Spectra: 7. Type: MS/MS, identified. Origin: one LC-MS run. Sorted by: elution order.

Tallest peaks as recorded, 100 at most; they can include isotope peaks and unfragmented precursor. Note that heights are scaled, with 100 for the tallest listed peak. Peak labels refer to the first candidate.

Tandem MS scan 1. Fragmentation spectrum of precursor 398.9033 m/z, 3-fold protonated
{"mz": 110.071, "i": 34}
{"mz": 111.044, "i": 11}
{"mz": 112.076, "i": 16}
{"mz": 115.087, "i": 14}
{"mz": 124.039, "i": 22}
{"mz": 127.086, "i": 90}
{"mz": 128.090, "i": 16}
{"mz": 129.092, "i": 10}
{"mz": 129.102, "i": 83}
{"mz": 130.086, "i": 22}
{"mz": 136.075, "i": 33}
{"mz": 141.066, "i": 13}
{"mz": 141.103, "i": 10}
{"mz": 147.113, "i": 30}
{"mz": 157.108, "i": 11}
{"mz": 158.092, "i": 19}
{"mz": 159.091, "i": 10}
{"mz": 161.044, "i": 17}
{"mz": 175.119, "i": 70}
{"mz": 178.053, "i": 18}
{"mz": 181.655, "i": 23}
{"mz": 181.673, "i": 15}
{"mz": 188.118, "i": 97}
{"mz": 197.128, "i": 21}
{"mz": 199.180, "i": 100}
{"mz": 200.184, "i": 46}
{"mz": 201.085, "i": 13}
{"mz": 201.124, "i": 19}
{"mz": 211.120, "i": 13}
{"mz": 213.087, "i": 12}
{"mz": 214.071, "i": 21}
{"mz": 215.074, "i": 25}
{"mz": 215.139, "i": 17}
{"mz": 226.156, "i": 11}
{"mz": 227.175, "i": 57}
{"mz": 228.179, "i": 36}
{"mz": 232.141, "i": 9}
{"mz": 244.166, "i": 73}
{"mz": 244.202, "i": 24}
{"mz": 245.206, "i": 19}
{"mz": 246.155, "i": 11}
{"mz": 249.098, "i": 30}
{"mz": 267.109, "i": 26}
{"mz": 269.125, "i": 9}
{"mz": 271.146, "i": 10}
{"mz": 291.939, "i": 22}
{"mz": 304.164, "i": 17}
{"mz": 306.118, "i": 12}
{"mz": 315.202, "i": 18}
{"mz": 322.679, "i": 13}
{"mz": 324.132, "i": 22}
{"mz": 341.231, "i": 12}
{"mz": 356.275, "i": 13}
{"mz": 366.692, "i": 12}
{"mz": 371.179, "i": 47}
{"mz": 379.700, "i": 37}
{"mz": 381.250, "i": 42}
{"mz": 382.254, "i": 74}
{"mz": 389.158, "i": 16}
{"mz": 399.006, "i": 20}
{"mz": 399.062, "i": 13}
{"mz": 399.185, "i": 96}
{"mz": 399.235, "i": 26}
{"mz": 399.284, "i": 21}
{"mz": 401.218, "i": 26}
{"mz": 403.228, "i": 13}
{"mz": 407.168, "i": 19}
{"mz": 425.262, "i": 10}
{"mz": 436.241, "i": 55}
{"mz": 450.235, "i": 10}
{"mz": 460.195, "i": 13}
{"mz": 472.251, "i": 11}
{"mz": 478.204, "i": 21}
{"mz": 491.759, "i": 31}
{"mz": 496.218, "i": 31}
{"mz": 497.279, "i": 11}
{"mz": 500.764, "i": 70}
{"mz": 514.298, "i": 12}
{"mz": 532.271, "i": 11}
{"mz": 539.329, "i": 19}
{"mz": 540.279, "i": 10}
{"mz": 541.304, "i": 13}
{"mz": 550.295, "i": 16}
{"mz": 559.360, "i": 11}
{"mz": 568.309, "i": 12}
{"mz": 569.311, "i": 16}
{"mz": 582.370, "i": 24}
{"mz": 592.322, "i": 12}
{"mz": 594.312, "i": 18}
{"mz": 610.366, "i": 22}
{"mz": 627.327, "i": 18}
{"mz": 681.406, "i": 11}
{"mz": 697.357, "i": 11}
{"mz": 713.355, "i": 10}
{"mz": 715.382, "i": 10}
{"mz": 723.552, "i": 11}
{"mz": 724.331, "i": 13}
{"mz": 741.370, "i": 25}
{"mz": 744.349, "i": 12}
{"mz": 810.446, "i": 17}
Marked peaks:
ion	m/z
y1	147.113
y2	244.166
y3	315.202
y5	514.298
y11^2+	541.304
b3	341.231
b5	539.329
b6	610.366
b7	681.406
y1-18	129.102
y1-17	130.086
y2-18	226.156
y6-17	568.309
a6	582.370
First choice: LARPTAAAQAPK, probability 0.90
Elemental formula: C52H91N17O15
Intensity explained: 15%
Probably mixed in: GTKYPDEVER, 3+, precursor 398.53. Ions: y1 175.119, y3 403.228, b4 450.235, y4 532.271, y6 744.349

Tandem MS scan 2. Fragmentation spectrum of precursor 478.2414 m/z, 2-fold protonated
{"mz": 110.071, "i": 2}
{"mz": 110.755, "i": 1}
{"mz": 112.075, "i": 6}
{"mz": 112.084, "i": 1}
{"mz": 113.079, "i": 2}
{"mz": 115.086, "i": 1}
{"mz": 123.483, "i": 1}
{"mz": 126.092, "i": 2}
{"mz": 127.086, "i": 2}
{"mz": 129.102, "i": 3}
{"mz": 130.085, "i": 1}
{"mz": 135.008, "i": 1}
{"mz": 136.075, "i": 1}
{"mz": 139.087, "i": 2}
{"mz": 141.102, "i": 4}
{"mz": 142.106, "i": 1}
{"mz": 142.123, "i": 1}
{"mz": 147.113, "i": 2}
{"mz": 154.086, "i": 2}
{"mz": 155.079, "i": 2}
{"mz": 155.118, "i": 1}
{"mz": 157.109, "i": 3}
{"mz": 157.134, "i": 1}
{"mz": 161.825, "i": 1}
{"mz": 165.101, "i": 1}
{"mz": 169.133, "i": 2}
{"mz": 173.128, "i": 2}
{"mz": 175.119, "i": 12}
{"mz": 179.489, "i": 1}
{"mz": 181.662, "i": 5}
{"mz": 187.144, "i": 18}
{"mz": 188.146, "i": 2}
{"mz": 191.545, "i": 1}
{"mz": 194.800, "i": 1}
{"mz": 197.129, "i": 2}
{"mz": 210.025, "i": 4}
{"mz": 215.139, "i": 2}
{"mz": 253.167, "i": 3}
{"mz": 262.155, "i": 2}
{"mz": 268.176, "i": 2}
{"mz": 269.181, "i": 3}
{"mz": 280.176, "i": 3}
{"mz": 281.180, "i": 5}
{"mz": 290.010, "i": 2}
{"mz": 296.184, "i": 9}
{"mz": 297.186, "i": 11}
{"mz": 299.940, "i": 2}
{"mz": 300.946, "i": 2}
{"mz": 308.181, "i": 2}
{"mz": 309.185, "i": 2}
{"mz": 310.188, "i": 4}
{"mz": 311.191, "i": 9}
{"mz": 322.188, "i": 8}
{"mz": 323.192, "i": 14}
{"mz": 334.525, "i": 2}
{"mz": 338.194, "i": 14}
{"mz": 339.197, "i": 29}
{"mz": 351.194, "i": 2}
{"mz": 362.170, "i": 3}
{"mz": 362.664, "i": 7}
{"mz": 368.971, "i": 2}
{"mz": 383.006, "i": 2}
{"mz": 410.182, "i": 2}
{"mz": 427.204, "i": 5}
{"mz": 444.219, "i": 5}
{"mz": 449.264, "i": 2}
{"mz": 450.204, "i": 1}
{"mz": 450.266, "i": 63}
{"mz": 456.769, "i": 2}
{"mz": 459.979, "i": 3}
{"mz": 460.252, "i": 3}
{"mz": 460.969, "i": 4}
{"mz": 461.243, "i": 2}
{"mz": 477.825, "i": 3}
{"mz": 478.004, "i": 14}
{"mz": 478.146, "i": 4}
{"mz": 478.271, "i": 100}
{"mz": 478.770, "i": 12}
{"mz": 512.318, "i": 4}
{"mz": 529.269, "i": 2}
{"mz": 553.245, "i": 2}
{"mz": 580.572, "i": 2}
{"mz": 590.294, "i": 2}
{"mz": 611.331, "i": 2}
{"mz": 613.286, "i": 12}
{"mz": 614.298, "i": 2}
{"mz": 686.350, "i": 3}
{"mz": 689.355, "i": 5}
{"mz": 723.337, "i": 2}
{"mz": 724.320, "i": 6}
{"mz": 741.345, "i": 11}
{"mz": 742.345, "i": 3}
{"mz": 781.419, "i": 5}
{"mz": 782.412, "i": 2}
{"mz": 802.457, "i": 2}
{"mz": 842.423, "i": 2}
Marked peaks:
ion	m/z
y1	175.119
y3	427.204
y4	613.286
y5	741.345
b2	215.139
b4	529.269
y1-18	157.109
y3-17	410.182
y5-18	723.337
y5-17	724.320
y5-18^2+	362.170
y5-17^2+	362.664
b2-18	197.129
a2	187.144
immonium H	110.071
a2 M+1	188.146
y5 M+1	742.345
First choice: TLQWHDR, probability 0.95
Elemental formula: C42H62N14O12
Intensity explained: 17%

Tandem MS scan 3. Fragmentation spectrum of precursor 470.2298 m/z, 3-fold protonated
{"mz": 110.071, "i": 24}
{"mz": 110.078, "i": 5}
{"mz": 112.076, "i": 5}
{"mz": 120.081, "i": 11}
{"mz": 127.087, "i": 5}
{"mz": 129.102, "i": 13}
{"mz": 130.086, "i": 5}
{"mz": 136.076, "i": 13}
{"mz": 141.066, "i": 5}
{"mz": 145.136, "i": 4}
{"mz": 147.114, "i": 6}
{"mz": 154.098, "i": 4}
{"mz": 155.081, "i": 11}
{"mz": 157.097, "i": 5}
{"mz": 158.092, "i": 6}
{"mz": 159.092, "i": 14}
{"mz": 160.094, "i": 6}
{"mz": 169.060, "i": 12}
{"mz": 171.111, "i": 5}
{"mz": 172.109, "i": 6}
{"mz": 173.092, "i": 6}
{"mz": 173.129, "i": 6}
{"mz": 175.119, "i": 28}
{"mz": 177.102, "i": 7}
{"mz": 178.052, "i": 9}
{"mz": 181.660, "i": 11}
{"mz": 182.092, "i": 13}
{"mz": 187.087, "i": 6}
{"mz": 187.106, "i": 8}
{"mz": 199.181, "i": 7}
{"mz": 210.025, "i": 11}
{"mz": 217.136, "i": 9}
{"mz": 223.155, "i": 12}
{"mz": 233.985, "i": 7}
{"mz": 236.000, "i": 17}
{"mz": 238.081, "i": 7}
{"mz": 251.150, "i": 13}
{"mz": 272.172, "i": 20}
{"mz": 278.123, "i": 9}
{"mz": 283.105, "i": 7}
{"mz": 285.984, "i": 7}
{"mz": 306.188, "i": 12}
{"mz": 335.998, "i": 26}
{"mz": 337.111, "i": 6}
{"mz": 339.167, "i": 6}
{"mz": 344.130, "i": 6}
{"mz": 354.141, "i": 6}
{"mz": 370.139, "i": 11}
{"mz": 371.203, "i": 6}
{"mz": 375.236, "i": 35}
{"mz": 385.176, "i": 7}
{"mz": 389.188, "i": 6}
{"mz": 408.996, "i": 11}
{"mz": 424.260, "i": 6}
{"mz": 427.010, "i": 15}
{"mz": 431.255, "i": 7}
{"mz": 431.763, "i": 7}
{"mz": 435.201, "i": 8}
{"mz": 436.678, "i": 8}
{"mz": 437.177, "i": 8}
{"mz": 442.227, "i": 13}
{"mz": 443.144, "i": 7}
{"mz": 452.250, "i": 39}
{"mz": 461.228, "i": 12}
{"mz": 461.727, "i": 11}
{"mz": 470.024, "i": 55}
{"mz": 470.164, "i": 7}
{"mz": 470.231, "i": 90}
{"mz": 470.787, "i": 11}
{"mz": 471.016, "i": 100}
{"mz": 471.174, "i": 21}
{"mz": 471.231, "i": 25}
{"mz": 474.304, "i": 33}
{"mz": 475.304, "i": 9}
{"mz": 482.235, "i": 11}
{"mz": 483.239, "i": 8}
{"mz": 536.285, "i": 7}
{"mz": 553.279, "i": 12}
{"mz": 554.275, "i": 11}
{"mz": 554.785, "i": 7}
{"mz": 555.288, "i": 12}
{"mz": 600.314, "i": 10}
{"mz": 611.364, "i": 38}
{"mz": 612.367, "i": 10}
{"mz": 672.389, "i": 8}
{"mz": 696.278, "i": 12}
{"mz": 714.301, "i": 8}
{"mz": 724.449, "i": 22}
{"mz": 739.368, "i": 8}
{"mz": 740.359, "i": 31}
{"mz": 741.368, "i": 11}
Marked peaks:
ion	m/z
y1	175.119
y3	375.236
y4	474.304
y5	611.364
y5^2+	306.188
y6	724.449
y7^2+	431.255
y9^2+	554.785
y1-17	158.092
b2-18	169.060
b3-18	283.105
b4-18	370.139
precursor^3+	470.231
immonium H	110.071
y4 M+1	475.304
y5 M+1	612.367
First choice: EGNSC[Carbamidomethyl]HIHVSLR, probability 0.99
Elemental formula: C57H93N21O19S
Intensity explained: 28%

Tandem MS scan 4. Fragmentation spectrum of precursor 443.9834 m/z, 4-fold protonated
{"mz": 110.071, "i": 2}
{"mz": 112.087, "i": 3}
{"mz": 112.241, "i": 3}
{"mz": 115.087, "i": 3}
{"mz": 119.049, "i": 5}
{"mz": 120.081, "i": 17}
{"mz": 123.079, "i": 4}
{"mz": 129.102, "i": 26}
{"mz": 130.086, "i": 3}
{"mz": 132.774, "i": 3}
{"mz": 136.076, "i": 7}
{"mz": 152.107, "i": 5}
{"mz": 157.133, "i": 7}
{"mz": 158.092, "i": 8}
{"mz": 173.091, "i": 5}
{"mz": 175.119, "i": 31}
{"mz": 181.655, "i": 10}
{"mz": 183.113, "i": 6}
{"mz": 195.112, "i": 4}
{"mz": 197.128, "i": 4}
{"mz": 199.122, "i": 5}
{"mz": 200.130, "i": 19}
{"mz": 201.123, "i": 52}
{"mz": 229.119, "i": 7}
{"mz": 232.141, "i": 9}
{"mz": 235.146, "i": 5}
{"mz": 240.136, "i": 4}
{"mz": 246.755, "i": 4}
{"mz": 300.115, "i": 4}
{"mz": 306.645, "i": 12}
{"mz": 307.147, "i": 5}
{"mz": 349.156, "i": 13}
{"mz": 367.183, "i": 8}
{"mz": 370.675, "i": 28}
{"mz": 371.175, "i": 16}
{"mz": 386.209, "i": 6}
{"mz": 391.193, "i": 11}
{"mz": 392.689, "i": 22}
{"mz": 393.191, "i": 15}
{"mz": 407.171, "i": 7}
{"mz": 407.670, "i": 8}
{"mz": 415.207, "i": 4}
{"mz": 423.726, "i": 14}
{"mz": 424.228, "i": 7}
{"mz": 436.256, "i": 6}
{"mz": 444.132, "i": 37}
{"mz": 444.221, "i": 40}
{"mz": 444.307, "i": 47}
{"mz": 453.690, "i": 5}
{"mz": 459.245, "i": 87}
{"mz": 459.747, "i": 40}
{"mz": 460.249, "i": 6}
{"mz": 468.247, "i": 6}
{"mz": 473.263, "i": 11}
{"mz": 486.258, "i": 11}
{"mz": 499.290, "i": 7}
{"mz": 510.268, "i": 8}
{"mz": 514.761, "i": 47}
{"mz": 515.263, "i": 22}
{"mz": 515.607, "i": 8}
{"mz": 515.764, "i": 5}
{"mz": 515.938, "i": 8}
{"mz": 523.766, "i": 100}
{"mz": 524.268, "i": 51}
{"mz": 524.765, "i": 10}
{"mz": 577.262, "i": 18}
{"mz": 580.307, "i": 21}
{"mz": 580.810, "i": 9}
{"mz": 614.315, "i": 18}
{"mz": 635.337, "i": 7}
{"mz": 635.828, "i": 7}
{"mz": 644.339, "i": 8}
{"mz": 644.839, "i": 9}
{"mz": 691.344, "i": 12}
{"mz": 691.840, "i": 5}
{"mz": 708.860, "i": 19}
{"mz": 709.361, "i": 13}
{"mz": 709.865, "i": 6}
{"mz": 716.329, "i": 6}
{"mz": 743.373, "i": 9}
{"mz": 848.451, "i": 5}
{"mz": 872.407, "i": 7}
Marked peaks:
ion	m/z
y1	175.119
y3	391.193
y5	577.262
y6^2+	367.183
y7^2+	423.726
y8^2+	459.245
y9^2+	523.766
y10^2+	580.307
y11^2+	644.339
y12^2+	708.860
y13^3+	515.607
b2	229.119
b4	486.258
b5	614.315
y1-17	158.092
y6-17	716.329
y9-18^2+	514.761
y11-18^2+	635.337
y11-17^2+	635.828
b4-18	468.247
a2	201.123
int. LKEQ	499.290
immonium R-17	112.087
y7^2+ M+1	424.228
y8^2+ M+1	459.747
y8^2+ M+2	460.249
y9-18^2+ M+1	515.263
y9-18^2+ M+2	515.764
y13^3+ M+1	515.938
y9^2+ M+1	524.268
y9^2+ M+2	524.765
y10^2+ M+1	580.810
y11^2+ M+1	644.839
y12^2+ M+1	709.361
y12^2+ M+2	709.865
First choice: DLKEQLEALRGESER, probability 0.99
Elemental formula: C73H125N23O28
Intensity explained: 58%

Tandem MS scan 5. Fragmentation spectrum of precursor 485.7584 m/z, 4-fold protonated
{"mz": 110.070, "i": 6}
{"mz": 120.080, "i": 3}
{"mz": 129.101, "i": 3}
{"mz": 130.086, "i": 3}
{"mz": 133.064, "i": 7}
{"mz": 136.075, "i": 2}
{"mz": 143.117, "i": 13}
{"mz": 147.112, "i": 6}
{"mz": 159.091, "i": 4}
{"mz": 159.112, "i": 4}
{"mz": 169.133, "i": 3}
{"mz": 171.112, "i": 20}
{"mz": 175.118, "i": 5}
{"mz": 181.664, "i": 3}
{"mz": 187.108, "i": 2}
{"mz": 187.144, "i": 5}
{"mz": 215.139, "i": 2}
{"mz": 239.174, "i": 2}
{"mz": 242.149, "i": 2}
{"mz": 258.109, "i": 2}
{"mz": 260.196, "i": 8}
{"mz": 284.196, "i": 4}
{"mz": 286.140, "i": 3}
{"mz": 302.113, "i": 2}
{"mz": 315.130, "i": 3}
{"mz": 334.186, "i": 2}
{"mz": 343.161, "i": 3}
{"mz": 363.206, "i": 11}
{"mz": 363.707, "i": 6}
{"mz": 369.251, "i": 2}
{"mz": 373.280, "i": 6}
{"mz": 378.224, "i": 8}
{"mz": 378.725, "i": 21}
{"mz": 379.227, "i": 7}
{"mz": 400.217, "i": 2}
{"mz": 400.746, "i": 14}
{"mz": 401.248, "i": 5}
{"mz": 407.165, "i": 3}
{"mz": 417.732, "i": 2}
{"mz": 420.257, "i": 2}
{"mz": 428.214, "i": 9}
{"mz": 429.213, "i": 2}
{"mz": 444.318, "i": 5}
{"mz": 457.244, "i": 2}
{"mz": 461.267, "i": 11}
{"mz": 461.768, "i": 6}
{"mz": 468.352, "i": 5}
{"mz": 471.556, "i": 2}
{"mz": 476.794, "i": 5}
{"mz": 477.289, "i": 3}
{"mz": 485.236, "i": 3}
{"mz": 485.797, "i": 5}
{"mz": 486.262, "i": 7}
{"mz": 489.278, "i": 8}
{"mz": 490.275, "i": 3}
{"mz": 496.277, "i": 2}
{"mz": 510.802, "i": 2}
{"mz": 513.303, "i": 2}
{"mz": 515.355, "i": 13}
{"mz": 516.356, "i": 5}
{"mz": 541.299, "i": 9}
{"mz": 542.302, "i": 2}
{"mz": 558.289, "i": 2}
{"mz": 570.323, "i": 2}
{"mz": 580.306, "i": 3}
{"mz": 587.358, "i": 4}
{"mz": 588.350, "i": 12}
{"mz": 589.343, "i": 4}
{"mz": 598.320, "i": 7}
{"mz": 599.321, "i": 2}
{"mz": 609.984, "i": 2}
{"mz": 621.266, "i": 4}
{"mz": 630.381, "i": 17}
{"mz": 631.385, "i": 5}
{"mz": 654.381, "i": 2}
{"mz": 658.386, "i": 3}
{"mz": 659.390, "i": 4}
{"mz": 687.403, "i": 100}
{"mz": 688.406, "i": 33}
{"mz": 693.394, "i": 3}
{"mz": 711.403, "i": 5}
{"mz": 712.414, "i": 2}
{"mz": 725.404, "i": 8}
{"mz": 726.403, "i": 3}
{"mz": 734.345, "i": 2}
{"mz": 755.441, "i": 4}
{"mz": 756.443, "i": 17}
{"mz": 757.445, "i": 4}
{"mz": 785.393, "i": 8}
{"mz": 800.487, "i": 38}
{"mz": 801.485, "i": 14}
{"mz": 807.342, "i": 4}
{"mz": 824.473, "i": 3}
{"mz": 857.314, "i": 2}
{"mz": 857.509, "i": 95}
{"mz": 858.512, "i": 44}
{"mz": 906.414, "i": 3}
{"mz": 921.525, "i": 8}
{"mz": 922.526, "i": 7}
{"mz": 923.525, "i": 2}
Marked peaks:
ion	m/z
y1	175.118
y4	489.278
y5	588.350
y6	725.404
y6^2+	363.206
y7	824.473
y8	921.525
y8^2+	461.267
y9^2+	510.802
y14^3+	558.289
b7	734.345
immonium H	110.070
immonium W	159.091
y6^2+ M+1	363.707
y8^2+ M+1	461.768
y6 M+1	726.403
y8 M+1	922.526
y8 M+2	923.525
First choice: LPGHDVDWVPVHVTVNR, probability 0.90
Elemental formula: C88H134N26O24
Intensity explained: 13%
Probably mixed in: LGLGDAALIK, 2+, precursor 485.80. Ions: y1 147.112, b2 171.112, y2 260.196, b3 284.196, y3 373.280, y4 444.318, y5 515.355, b7 598.320, y6 630.381, y7 687.403, b8 711.403, y8 800.487, y9 857.509

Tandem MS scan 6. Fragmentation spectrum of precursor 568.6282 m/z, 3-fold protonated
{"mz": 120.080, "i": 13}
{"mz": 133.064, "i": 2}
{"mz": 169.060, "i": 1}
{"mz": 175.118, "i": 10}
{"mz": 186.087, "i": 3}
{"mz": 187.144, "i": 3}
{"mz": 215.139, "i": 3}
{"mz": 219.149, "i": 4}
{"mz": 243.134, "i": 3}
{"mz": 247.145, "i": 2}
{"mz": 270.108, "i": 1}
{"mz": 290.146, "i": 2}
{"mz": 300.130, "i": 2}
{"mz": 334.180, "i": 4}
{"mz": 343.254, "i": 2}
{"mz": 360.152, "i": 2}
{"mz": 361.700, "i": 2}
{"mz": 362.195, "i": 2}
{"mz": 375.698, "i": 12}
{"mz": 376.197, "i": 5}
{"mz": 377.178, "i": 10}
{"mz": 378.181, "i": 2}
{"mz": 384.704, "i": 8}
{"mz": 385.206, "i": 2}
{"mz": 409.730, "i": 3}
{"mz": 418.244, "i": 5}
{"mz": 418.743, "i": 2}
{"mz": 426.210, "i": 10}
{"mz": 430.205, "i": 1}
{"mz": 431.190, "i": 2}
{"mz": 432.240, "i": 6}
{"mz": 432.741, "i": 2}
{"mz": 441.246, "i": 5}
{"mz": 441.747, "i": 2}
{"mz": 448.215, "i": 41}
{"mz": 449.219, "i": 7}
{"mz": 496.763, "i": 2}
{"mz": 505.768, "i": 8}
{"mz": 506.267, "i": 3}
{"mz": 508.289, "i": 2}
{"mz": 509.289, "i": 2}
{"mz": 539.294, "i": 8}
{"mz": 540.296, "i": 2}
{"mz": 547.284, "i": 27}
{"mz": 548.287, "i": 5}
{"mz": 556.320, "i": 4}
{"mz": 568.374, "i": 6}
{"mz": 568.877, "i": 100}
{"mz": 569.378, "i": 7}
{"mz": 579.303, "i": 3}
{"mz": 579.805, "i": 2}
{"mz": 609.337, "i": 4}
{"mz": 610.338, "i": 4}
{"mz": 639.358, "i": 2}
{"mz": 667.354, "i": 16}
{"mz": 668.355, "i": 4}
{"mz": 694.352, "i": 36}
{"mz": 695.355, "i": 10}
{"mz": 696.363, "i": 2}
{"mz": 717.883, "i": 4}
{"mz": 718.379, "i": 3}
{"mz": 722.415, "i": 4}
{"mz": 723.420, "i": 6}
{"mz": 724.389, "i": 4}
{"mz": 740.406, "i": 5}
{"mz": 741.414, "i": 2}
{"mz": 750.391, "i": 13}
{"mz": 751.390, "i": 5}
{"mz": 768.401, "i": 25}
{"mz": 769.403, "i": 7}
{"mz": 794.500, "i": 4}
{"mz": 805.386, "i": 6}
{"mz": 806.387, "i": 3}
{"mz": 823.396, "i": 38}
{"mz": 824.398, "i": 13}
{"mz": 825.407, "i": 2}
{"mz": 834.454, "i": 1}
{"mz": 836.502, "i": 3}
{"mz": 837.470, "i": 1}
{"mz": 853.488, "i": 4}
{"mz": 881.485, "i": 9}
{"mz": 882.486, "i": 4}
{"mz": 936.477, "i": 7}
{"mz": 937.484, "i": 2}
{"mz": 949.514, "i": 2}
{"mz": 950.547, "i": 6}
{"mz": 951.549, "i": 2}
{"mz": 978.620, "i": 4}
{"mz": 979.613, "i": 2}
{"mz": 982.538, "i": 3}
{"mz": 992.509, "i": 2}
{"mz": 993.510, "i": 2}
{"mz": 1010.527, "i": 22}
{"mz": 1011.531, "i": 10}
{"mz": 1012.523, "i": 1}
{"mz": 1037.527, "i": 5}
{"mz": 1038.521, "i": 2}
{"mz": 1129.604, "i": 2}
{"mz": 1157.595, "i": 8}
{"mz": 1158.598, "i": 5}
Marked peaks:
ion	m/z
y1	175.118
y2	290.146
y3	377.178
y4	448.215
y5	547.284
y6	694.352
y7	823.396
y8	936.477
y9	1037.527
b4	426.210
b5	539.294
b6	667.354
b6^2+	334.180
b7	768.401
b7^2+	384.704
b8	881.485
b8^2+	441.246
b9	1010.527
b9^2+	505.768
b10	1157.595
b10^2+	579.303
y3-17	360.152
y4-18	430.205
y4-17	431.190
y7-18	805.386
b7-18	750.391
b7-18^2+	375.698
b8-18^2+	432.240
b9-18	992.509
b9-18^2+	496.763
a6	639.358
a7	740.406
a8	853.488
a9	982.538
a10	1129.604
int. TL-28	187.144
int. TL	215.139
int. FV-28	219.149
int. LE	243.134
int. FV	247.145
int. PGD	270.108
immonium F	120.080
b7-18^2+ M+1	376.197
y3 M+1	378.181
b7^2+ M+1	385.206
b8-18^2+ M+1	432.741
b8^2+ M+1	441.747
y4 M+1	449.219
b9^2+ M+1	506.267
b5 M+1	540.296
y5 M+1	548.287
b10^2+ M+1	579.805
b6 M+1	668.355
y6 M+1	695.355
y6 M+2	696.363
a7 M+1	741.414
b7-18 M+1	751.390
b7 M+1	769.403
y7-18 M+1	806.387
y7 M+1	824.398
y7 M+2	825.407
b8 M+1	882.486
y8 M+1	937.484
b9-18 M+1	993.510
b9 M+1	1011.531
b10 M+1	1158.598
First choice: RPGDLQTLEFVASDR, probability 0.99
Elemental formula: C73H118N22O25
Intensity explained: 71%
Probably mixed in: GQNLLTGYIR, 2+, precursor 567.82. Ions: b2 186.087, b3 300.130, y4 508.289, y5 609.337, y6 722.415

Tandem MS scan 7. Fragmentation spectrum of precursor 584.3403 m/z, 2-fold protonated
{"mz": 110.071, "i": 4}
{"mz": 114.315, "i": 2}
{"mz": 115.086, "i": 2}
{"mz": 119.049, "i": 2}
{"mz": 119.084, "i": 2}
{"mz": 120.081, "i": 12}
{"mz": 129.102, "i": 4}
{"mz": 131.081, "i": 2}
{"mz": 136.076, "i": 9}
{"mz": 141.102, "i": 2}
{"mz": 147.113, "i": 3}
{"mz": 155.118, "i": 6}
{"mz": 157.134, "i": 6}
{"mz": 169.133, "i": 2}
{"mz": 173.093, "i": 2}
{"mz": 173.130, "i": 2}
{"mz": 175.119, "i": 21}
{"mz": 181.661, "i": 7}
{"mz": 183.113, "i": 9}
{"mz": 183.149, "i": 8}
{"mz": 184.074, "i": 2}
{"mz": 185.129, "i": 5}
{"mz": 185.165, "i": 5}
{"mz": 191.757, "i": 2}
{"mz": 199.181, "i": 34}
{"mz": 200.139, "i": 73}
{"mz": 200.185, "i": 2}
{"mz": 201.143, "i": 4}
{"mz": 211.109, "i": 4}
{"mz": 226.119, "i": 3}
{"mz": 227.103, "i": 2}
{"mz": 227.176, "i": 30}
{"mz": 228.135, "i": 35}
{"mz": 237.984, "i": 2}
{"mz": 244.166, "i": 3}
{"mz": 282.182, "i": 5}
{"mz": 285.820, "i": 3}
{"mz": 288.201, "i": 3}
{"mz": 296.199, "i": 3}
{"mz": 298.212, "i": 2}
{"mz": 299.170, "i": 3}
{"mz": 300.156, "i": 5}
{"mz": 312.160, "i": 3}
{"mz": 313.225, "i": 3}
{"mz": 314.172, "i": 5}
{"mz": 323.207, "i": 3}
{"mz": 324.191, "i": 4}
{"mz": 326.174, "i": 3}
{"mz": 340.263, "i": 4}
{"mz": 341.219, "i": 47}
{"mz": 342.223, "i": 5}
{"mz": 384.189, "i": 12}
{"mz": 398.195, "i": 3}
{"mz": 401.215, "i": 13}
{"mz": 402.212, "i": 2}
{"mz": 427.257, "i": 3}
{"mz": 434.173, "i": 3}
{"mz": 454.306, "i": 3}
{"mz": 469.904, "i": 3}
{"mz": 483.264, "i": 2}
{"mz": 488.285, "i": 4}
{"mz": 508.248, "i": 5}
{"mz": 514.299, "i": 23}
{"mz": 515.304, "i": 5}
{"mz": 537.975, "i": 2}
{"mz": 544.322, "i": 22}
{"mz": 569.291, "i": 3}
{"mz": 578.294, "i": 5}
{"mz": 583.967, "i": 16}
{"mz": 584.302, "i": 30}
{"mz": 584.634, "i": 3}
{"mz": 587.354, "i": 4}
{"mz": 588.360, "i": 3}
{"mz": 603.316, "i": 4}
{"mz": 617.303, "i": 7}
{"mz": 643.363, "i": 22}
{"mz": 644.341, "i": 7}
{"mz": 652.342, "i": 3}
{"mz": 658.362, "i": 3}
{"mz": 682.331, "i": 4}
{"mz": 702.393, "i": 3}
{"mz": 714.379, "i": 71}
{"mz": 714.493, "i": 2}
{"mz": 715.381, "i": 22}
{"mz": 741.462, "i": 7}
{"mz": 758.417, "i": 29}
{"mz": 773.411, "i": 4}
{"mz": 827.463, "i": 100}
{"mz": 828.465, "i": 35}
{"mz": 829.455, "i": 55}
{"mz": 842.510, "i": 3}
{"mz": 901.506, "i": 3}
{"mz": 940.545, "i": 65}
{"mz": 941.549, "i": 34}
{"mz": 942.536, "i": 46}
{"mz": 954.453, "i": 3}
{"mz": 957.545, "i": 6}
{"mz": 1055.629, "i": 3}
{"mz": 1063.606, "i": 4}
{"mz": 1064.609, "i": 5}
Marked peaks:
ion	m/z
y1	175.119
y3	401.215
y4	514.299
y6	714.379
y7	827.463
y8	940.545
b2	228.135
b3	341.219
b4	454.306
y3-17	384.189
b2-17	211.109
b3-18	323.207
b3-17	324.191
a2	200.139
a3	313.225
int. LA-28	157.134
int. LA	185.129
int. LL-28	199.181
int. PE	227.103
int. LL	227.176
int. LLA	298.212
int. LAE	314.172
int. LLL	340.263
int. LLAE	427.257
int. LL-28 M+1	200.185
a2 M+1	201.143
b3 M+1	342.223
y4 M+1	515.304
y6 M+1	715.381
y7 M+1	828.465
y8 M+1	941.549
First choice: NLLLAELPER, probability 0.99
Elemental formula: C52H90N14O16
Intensity explained: 59%

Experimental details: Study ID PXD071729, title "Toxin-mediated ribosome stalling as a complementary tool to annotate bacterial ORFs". Organism: Mycobacterium tuberculosis H37Rv. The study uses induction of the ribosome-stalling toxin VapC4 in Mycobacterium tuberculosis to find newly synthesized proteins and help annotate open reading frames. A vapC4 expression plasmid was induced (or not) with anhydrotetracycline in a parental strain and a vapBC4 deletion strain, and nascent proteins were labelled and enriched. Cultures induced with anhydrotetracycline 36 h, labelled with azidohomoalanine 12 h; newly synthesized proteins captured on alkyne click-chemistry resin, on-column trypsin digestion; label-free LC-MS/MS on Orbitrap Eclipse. The digest was prepared with trypsin. The peptides were measured on Orbitrap Eclipse.